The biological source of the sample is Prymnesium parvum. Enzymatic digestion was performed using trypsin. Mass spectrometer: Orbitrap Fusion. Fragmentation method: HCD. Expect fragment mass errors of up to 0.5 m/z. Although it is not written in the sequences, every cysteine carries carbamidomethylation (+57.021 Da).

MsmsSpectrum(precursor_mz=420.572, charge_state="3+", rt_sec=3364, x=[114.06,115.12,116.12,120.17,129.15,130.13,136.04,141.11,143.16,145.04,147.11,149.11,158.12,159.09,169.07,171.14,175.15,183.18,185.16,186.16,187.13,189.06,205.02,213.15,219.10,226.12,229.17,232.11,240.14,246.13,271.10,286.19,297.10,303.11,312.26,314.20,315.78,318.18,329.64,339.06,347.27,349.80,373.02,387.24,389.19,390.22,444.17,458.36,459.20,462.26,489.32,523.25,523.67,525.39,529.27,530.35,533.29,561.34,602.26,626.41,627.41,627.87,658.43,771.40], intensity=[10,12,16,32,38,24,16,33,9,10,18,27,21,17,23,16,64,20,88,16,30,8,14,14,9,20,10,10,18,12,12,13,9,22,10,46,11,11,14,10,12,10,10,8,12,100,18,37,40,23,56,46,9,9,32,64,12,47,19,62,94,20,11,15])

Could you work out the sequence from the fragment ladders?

The precursor m/z of 420.572 at charge 3+ translates to a neutral mass of 1258.694 Da.

y-ion series, C-terminus onward, starting at 19.018 (water plus a proton):
y1 175.15: +156.13 = R
y2 246.13: +70.98 = A
y3 303.11: +56.98 = G
y4 390.22: +87.11 = S
y5 489.32: +99.10 = V
Subtracting the last y ion from MH+: 770.38 = residues not identified by this step

Start at 1.007 (a proton) and follow the b series from the N-terminus:
b ion 187.13: +186.12 = possibly W, or A + D, or E + G, or S + V
b ion 462.26: +275.13 = possibly C(+57.02) + D, or F + K/Q, or K/Q + M(+15.99)
b ion 561.34: +99.08 = V
b ion 658.43: +97.09 = P
b ion 771.40: +112.97 = L/I

These steps get as far as (186.12 Da)(275.13 Da)VPLVSGAR, leaving the gaps open. Read L as L or I.

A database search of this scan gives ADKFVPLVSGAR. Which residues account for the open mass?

186.12: AD, 186.064 by calculation
275.13: KF, 275.163 by calculation
Total: 1258.703 Da calculated, 1258.694 Da from the precursor.

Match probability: 99%
Interpreted peaks: {"175.15": "y(1)", "246.13": "y(2)", "303.11": "y(3)", "390.22": "y(4)", "489.32": "y(5)", "187.13": "b(2)", "462.26": "b(4)", "561.34": "b(5)", "658.43": "b(6)", "329.64": "b(6)^2", "771.40": "b(7)", "229.17": "y(2)-NH3", "286.19": "y(3)-NH3", "169.07": "b(2)-H2O", "158.12": "y(1)-NH3 or b(3)^2", "120.17": "imm. F"}